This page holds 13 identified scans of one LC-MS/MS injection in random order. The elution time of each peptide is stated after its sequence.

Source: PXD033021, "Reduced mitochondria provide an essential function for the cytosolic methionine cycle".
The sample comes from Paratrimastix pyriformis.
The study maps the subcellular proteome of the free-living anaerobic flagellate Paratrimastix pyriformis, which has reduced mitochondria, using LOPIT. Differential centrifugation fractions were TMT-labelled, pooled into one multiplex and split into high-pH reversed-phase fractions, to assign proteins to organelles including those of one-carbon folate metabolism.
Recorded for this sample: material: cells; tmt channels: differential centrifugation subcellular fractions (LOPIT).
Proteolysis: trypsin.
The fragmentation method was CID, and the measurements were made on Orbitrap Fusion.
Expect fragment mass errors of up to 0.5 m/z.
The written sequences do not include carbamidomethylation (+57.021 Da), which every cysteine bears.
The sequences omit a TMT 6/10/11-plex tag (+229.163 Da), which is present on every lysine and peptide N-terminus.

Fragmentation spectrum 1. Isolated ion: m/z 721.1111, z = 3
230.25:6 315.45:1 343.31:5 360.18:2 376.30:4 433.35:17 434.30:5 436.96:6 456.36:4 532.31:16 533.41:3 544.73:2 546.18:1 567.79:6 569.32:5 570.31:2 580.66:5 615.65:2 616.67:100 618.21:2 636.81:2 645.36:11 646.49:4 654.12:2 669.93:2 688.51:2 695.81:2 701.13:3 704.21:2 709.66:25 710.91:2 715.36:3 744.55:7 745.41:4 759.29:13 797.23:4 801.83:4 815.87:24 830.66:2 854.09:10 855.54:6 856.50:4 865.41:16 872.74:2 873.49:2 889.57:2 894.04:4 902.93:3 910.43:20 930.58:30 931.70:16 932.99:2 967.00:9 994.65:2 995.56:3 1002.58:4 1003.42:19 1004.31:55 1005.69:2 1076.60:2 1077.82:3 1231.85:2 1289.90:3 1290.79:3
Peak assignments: [(376.30, "y1"), (433.35, "y2"), (532.31, "y3"), (744.55, "y5"), (930.58, "y7"), (1289.90, "y10"), (797.23, "y12++"), (910.43, "y14++"), (343.31, "b1"), (456.36, "b2"), (569.32, "b3"), (436.96, "b5++"), (1231.85, "b8"), (616.67, "b8++"), (709.66, "b10++"), (759.29, "b11++"), (815.87, "b12++"), (865.41, "b13++"), (688.51, "a4"), (645.36, "y4 or y10++"), (434.30, "y2 isotope"), (533.41, "y3 isotope"), (570.31, "b3 isotope"), (745.41, "y5 isotope"), (931.70, "y7 isotope"), (1290.79, "y10 isotope")]
Ranking:
1) LIIFRPFDGEVLVGK (99%)
Recorded at 143.7 min

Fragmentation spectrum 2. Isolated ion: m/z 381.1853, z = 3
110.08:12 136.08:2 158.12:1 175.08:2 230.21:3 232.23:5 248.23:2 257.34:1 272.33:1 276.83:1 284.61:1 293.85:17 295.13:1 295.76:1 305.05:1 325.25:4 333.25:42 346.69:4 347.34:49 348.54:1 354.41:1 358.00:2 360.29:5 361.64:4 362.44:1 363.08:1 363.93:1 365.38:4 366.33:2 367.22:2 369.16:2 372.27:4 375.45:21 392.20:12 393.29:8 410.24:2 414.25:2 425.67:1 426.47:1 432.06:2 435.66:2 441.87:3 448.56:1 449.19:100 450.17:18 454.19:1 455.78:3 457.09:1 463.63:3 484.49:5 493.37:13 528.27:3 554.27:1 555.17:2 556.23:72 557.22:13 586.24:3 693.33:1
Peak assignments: [(232.23, "y2"), (392.20, "y3"), (449.19, "y4"), (586.24, "y5"), (293.85, "y5++"), (393.29, "b1"), (556.23, "b2"), (347.34, "b3++"), (455.78, "b5++"), (528.27, "a2"), (110.08, "H immonium"), (136.08, "Y immonium"), (450.17, "y4 isotope"), (557.22, "b2 isotope")]
Ranking:
1) YYHGCGR (99%)
Recorded at 29.2 min

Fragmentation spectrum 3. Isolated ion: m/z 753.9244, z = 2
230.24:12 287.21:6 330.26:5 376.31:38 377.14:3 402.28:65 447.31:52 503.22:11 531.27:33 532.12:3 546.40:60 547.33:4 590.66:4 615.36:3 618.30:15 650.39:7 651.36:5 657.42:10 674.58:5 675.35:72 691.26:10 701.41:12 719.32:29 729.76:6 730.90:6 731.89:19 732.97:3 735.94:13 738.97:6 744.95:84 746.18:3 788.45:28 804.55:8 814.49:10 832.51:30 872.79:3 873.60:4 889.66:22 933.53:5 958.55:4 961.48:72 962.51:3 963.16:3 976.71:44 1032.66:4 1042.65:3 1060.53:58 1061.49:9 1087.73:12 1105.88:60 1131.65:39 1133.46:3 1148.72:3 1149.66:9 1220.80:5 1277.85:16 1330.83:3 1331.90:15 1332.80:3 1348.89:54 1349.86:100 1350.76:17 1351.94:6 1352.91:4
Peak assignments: [(376.31, "y1"), (447.31, "y2"), (546.40, "y3"), (675.35, "y4"), (788.45, "y5"), (889.66, "y6"), (976.71, "y7"), (1220.80, "y9"), (287.21, "b1"), (402.28, "b2"), (531.27, "b3"), (618.30, "b4"), (719.32, "b5"), (832.51, "b6"), (961.48, "b7"), (1060.53, "b8"), (1131.65, "b9"), (657.42, "y4-H2O"), (958.55, "y7-H2O"), (1087.73, "y8-H2O"), (701.41, "b5-H2O"), (814.49, "b6-H2O"), (1042.65, "b8-H2O"), (503.22, "a3"), (933.53, "a7"), (744.95, "parent-H2O++"), (377.14, "y1 isotope"), (532.12, "b3 isotope"), (547.33, "y3 isotope"), (962.51, "b7 isotope"), (1061.49, "b8 isotope")]
Ranking:
1) GDESTIEVAK (99%)
Recorded at 73.5 min

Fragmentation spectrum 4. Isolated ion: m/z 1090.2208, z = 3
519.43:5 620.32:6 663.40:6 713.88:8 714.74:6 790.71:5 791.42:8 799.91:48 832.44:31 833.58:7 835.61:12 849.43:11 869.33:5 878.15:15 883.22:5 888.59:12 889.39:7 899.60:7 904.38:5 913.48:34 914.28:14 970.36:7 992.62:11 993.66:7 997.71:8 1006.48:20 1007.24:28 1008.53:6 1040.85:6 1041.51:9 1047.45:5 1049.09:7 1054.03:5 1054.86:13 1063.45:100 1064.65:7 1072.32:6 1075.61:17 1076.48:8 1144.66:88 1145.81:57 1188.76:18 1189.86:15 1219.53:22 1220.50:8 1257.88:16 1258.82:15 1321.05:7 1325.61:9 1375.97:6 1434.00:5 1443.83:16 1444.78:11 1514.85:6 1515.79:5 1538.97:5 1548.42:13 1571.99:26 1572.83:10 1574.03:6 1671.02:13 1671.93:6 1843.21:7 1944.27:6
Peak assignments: [(1144.66, "y10"), (1257.88, "y11"), (1443.83, "y12"), (1514.85, "y13"), (1571.99, "y14"), (1671.02, "y15"), (1041.51, "y19++"), (1219.53, "y22++"), (519.43, "b3"), (620.32, "b4"), (832.44, "b6"), (1075.61, "b8"), (1188.76, "b9"), (663.40, "b10++"), (799.91, "b13++"), (849.43, "b14++"), (878.15, "b15++"), (913.48, "b16++"), (1006.48, "b17++"), (1063.45, "b18++"), (1434.00, "b25++"), (997.71, "b17-H2O++"), (1538.97, "b27-H2O++"), (1325.61, "y24++ or b10"), (833.58, "b6 isotope"), (1076.48, "b8 isotope"), (1145.81, "y10 isotope"), (1189.86, "b9 isotope"), (1258.82, "y11 isotope"), (1444.78, "y12 isotope"), (1515.79, "y13 isotope"), (1572.83, "y14 isotope"), (1671.93, "y15 isotope")]
Ranking:
1) AAFTPDGWLHTGDVGAWLPCGSLQVIDR (99%)
Recorded at 156.7 min

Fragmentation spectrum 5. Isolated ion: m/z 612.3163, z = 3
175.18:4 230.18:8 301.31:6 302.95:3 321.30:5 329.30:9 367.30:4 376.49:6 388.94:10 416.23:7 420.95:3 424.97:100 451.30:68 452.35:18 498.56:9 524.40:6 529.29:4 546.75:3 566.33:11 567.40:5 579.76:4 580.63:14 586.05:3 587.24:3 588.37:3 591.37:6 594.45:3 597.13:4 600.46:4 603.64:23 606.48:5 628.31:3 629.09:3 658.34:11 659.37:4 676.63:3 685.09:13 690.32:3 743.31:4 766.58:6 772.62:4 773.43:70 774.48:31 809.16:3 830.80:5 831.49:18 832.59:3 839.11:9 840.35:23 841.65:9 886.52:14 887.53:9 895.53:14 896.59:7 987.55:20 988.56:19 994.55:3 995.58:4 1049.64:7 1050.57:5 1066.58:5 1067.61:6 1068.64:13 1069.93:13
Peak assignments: [(175.18, "y1"), (743.31, "y5"), (840.35, "y6"), (420.95, "y6++"), (987.55, "y7"), (301.31, "b1"), (367.30, "b4++"), (424.97, "b5++"), (995.58, "b6"), (498.56, "b6++"), (546.75, "b7++"), (628.31, "b8++"), (685.09, "b9++"), (766.58, "b10++")]
Ranking:
1) AFREDFPYLYER (99%)
Recorded at 103.0 min

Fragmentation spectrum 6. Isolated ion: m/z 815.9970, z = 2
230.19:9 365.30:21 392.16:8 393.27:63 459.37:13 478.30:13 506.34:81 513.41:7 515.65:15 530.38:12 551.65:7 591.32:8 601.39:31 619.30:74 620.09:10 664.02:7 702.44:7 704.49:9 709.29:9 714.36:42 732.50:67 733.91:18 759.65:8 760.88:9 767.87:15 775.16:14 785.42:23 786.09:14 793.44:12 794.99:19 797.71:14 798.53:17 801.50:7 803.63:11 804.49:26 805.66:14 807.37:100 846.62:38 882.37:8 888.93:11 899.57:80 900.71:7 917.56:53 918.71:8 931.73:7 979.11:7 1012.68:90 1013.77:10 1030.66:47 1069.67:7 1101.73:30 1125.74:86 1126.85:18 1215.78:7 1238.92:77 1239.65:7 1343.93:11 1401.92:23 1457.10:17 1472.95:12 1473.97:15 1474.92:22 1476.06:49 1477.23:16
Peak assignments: [(530.38, "y4"), (601.39, "y5"), (714.36, "y6"), (785.42, "y7"), (899.57, "y8"), (1012.68, "y9"), (1125.74, "y10"), (1238.92, "y11"), (393.27, "b1"), (506.34, "b2"), (619.30, "b3"), (732.50, "b4"), (846.62, "b5"), (917.56, "b6"), (1030.66, "b7"), (1101.73, "b8"), (1215.78, "b9"), (1343.93, "b10"), (513.41, "y4-NH3"), (882.37, "y8-NH3"), (365.30, "a1"), (478.30, "a2"), (591.32, "a3"), (704.49, "a4"), (807.37, "parent-H2O++"), (918.71, "b6 isotope"), (1013.77, "y9 isotope"), (1126.85, "y10 isotope")]
Ranking:
1) YLLLNAIANQLR (99%)
Recorded at 147.1 min

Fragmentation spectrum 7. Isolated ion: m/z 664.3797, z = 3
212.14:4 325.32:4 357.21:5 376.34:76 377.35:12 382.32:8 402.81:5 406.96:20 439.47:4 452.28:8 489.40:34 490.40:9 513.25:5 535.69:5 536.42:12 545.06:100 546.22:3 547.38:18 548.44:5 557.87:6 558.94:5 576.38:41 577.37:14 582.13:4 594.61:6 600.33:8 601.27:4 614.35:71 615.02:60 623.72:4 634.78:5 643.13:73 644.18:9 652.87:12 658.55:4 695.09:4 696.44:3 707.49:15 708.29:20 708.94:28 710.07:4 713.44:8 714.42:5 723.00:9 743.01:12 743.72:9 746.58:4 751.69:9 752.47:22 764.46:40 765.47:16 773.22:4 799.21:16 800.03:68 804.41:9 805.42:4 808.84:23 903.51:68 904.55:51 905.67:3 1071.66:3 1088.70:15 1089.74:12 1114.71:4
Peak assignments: [(376.34, "y1"), (489.40, "y2"), (576.38, "y3"), (707.49, "y4"), (764.46, "y5"), (439.47, "y6++"), (1088.70, "y8"), (545.06, "y8++"), (594.61, "y9++"), (723.00, "y11++"), (547.38, "b3"), (804.41, "b5"), (903.51, "b6"), (452.28, "b6++"), (1114.71, "b8"), (557.87, "b8++"), (614.35, "b9++"), (643.13, "b10++"), (708.29, "b11++"), (808.84, "b13++"), (746.58, "y5-H2O"), (1071.66, "y8-NH3"), (743.01, "b12-H2O++"), (377.35, "y1 isotope"), (490.40, "y2 isotope"), (548.44, "b3 isotope"), (577.37, "y3 isotope"), (765.47, "y5 isotope"), (805.42, "b5 isotope"), (1089.74, "y8 isotope")]
Ranking:
1) VFAPCVPNLGMSLK (99%)
Recorded at 139.2 min

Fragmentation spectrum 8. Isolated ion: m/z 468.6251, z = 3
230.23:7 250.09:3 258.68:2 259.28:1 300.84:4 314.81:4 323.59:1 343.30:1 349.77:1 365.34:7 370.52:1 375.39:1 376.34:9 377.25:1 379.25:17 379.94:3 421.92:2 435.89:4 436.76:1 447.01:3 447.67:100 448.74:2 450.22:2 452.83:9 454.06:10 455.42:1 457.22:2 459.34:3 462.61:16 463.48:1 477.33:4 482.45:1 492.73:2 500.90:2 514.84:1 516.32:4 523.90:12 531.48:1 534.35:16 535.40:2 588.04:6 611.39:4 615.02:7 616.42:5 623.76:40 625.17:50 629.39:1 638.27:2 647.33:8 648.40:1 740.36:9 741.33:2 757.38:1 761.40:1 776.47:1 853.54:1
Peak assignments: [(376.34, "y1"), (477.33, "y2"), (534.35, "y3"), (647.33, "y4"), (314.81, "b3++"), (379.25, "b4++"), (435.89, "b5++"), (459.34, "y2-H2O"), (516.32, "y3-H2O"), (611.39, "b3-NH3"), (740.36, "b4-NH3"), (462.61, "parent-H2O+++"), (377.25, "y1 isotope"), (535.40, "y3 isotope"), (648.40, "y4 isotope"), (741.33, "b4-NH3 isotope")]
Ranking:
1) LREELGTK (99%)
Recorded at 61.5 min

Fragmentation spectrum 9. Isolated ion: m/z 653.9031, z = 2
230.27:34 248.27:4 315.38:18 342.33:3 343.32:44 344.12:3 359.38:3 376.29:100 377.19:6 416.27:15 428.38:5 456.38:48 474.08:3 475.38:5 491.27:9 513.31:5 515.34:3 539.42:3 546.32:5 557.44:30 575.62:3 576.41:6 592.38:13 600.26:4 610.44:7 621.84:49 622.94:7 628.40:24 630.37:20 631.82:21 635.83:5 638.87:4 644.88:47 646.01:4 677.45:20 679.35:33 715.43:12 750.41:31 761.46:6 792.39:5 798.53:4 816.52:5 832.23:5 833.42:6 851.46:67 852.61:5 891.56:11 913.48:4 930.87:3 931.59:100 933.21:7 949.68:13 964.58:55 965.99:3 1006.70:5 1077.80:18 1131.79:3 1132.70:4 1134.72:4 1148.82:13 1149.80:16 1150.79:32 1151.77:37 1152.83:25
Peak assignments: [(376.29, "y1"), (491.27, "y2"), (592.38, "y3"), (679.35, "y4"), (750.41, "y5"), (851.46, "y6"), (964.58, "y7"), (343.32, "b1"), (456.38, "b2"), (557.44, "b3"), (628.40, "b4"), (715.43, "b5"), (816.52, "b6"), (931.59, "b7"), (833.42, "y6-H2O"), (539.42, "b3-H2O"), (610.44, "b4-H2O"), (798.53, "b6-H2O"), (913.48, "b7-H2O"), (315.38, "a1"), (428.38, "a2"), (644.88, "parent-H2O++"), (377.19, "y1 isotope"), (852.61, "y6 isotope")]
Ranking:
1) LLTASTDK (99%)
Recorded at 79.8 min

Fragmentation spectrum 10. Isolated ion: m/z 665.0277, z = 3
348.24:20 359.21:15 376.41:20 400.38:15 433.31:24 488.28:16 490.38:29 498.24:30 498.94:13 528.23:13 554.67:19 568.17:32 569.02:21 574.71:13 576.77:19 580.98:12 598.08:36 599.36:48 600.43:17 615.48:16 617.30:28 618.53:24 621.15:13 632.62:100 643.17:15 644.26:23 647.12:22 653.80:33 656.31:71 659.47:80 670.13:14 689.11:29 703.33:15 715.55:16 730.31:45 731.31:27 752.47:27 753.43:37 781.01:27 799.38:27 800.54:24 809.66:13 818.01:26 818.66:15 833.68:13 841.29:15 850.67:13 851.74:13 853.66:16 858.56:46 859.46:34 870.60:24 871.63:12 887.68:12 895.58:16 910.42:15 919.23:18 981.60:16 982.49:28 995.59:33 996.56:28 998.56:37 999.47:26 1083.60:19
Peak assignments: [(359.21, "y3"), (488.28, "y4"), (617.30, "y5"), (730.31, "y6"), (858.56, "y7"), (995.59, "y8"), (498.24, "y8++"), (598.08, "y10++"), (528.23, "b3"), (599.36, "b4"), (799.38, "b6"), (870.60, "b7"), (998.56, "b8"), (568.17, "b9++"), (632.62, "b10++"), (753.43, "b12++"), (818.01, "b13++"), (853.66, "b14++"), (400.38, "b2 or b6++"), (689.11, "b11++ or y12-H2O++"), (600.43, "b4 isotope"), (731.31, "y6 isotope"), (871.63, "b7 isotope"), (999.47, "b8 isotope")]
Ranking:
1) VAQAAEAQHQLEEALR (99%)
Recorded at 94.6 min

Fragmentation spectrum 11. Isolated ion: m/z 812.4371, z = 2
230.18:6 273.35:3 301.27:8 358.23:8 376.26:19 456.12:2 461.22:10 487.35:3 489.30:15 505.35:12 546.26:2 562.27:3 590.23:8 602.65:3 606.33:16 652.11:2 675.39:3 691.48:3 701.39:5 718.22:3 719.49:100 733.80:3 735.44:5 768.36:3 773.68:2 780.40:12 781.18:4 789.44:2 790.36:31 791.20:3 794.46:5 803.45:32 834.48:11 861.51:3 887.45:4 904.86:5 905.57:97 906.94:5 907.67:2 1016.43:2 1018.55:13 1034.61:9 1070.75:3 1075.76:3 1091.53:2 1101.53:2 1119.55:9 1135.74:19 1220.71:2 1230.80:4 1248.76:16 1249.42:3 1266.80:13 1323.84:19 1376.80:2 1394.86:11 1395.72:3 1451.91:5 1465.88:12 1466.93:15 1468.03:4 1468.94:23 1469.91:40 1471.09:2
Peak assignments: [(376.26, "y1"), (505.35, "y2"), (606.33, "y3"), (719.49, "y4"), (834.48, "y5"), (905.57, "y6"), (1034.61, "y7"), (1135.74, "y8"), (1266.80, "y9"), (1323.84, "y10"), (301.27, "b1"), (358.23, "b2"), (489.30, "b3"), (590.23, "b4"), (790.36, "b6"), (1018.55, "b8"), (1119.55, "b9"), (487.35, "y2-H2O"), (1101.53, "b9-H2O"), (273.35, "a1"), (461.22, "a3"), (562.27, "a4"), (691.48, "a5"), (1091.53, "a9"), (1220.71, "a10"), (1248.76, "b10 or y9-H2O"), (803.45, "parent-H2O++"), (791.20, "b6 isotope")]
Ranking:
1) AGMTEADLTEK (99%)
Recorded at 81.7 min

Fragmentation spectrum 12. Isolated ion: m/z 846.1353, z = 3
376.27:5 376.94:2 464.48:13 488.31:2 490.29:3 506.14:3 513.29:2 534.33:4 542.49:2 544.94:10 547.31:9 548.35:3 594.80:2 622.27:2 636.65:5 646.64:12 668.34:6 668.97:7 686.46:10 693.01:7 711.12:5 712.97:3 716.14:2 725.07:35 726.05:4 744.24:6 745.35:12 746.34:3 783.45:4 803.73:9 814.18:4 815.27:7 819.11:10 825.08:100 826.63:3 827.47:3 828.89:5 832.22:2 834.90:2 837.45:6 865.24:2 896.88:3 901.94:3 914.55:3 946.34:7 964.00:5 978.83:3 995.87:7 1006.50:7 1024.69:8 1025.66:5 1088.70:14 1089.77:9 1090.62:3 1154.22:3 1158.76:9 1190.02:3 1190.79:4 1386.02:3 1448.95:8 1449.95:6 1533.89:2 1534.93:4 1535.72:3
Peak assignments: [(376.27, "y1"), (490.29, "y2"), (547.31, "y3"), (646.64, "y4"), (745.35, "y5"), (1088.70, "y8"), (544.94, "y8++"), (464.48, "b4++"), (1448.95, "b8"), (725.07, "b8++"), (946.34, "b12++"), (995.87, "b13++"), (826.63, "y6-H2O"), (548.35, "y3 isotope"), (746.34, "y5 isotope"), (1089.77, "y8 isotope"), (1449.95, "b8 isotope")]
Ranking:
1) QKPDTCM(ox)IPM(ox)VVVGNK (99%)
Recorded at 88.1 min

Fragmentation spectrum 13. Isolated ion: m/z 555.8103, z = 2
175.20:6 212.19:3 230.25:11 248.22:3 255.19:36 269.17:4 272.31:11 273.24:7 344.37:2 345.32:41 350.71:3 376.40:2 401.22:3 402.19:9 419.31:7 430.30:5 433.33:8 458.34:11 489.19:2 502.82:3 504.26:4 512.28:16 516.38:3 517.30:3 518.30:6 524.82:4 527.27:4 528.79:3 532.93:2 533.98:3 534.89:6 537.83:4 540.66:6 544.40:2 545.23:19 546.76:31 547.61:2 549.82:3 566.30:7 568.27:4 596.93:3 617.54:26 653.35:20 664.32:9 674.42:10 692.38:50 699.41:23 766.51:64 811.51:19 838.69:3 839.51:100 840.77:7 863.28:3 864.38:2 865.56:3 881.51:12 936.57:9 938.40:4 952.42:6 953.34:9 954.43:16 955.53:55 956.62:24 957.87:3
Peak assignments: [(175.20, "y1"), (272.31, "y2"), (419.31, "y3"), (566.30, "y4"), (653.35, "y5"), (766.51, "y6"), (345.32, "b1"), (458.34, "b2"), (545.23, "b3"), (692.38, "b4"), (839.51, "b5"), (936.57, "b6"), (255.19, "y2-NH3"), (401.22, "y3-H2O"), (402.19, "y3-NH3"), (527.27, "b3-H2O"), (674.42, "b4-H2O"), (430.30, "a2"), (517.30, "a3"), (811.51, "a5"), (546.76, "parent-H2O++")]
Ranking:
1) DLSFFPR (99%)
Recorded at 107.7 min